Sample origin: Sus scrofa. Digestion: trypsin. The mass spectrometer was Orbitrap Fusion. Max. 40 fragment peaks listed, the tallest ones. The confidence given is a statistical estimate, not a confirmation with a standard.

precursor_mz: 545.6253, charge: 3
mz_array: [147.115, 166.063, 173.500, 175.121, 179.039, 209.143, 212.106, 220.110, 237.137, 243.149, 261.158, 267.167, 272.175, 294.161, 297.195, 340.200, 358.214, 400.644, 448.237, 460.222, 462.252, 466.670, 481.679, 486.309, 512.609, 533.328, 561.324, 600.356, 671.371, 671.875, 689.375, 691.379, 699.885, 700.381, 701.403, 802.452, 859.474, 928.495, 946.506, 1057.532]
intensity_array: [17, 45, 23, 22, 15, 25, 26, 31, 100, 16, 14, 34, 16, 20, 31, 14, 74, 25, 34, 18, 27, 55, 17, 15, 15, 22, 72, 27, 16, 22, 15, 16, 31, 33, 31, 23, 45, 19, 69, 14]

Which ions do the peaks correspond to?
147.115 is y1 +K, 261.158 is y2 +N, 358.214 is y3 +P, 486.309 is y4 +K, 600.356 is y5 +N, 701.403 is y6 +T, 802.452 is y7 +T, 859.474 is y8 +G, 946.506 is y9 +S, 671.371 is y13²⁺, 699.885 is y14²⁺ +G, 512.609 is y15³⁺ +H, 237.137 is b2 +VH, 294.161 is b3 +G, 448.237 is b5 +PG, 561.324 is b6 +L, 689.375 is b7 +Q, 243.149 is y2-H2O, 340.200 is y3-H2O, 928.495 is y9-H2O, 1057.532 is y10-NH3, 209.143 is a2, 533.328 is a6, 212.106 is internal PN, 671.875 is y13²⁺ M+1, 700.381 is y14²⁺ M+1

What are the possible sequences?
VHGPGLQSGTTNKPNK - firm